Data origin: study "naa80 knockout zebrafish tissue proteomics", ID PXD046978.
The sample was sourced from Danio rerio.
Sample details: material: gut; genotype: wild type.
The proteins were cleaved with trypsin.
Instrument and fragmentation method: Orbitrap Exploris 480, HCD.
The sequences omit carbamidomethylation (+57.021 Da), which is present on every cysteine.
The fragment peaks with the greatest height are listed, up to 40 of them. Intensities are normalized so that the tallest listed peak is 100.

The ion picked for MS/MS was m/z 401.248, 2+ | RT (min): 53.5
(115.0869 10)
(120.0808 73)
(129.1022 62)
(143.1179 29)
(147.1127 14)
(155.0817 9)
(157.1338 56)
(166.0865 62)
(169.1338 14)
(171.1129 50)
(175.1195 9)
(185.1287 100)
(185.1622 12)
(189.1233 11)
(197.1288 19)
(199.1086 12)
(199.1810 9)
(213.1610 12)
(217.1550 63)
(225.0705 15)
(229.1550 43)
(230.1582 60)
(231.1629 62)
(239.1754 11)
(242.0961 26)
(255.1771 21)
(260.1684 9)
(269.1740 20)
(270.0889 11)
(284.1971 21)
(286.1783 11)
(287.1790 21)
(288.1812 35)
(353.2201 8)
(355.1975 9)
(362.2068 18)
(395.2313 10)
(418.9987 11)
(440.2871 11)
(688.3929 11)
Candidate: LKPTPVF (prob. 0.65)
Precursor neutral mass: 800.481 Da
Ion assignments:
166.0865 y1
362.2068 y3
440.2871 b4
269.1740 b5++
260.1684 b5-H2O++
120.0808 Imm-F